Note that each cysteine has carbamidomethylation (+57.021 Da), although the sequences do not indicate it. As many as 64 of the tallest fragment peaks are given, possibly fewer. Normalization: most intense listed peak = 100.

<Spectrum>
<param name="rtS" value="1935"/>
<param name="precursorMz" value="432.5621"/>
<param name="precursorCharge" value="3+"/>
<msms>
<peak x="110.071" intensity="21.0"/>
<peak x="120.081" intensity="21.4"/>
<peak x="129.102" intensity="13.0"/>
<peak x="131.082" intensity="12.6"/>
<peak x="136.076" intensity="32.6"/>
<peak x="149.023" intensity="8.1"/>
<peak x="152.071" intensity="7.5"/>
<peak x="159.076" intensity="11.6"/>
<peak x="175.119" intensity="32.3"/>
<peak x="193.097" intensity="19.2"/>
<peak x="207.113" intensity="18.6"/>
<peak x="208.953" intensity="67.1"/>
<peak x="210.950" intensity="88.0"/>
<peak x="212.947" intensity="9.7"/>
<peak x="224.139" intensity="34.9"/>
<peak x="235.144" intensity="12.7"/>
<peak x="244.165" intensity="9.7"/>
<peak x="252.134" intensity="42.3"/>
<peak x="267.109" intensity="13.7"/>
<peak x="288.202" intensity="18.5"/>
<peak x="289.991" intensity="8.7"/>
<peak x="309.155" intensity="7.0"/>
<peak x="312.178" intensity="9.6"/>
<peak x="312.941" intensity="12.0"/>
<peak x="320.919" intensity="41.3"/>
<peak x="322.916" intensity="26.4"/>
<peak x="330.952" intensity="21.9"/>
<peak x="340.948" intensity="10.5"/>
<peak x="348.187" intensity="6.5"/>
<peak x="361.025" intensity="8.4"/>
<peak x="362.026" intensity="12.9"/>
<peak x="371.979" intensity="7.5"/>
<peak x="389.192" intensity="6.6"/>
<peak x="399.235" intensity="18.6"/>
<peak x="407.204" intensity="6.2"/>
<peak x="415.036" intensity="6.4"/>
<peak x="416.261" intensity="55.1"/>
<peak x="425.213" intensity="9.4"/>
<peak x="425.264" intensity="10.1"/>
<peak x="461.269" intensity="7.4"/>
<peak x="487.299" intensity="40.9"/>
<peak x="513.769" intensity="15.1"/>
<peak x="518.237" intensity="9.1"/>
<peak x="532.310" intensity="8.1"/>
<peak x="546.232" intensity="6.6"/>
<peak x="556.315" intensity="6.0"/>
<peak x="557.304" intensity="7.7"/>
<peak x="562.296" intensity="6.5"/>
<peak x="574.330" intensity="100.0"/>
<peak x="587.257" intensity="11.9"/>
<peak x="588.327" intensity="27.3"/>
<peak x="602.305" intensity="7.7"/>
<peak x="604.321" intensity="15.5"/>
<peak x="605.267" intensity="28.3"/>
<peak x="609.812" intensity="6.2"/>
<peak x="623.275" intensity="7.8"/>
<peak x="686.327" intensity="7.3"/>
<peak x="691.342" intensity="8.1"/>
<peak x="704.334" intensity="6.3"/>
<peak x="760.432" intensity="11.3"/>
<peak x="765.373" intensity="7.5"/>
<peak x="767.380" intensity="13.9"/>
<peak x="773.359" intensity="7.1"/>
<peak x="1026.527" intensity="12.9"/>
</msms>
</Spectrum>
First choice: [Acetyl]-NIHESVSAQIR - near certain, 99%
Mods: acetylation on the N-terminus; Calculated monoisotopic mass: 1294.6630 Da; Bonds covered: 9 of 10; Precursor neutral mass: 1294.664 Da
Matched peaks: 110.071 (imm(H)), 175.119 (y1), 252.134 (b2-18), 288.202 (y2), 389.192 (b3-18), 399.235 (y3-17), 407.204 (b3), 416.261 (y3), 487.299 (y4), 513.769 (y9^2+), 518.237 (b4-18), 556.315 (y5-18), 557.304 (y5-17), 574.330 (y5), 605.267 (b5-18), 623.275 (b5), 704.334 (b6-18), 760.432 (y7), 1026.527 (y9)

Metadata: The sample originates from Homo sapiens. Proteins were digested with trypsin. Ions fragmented via HCD.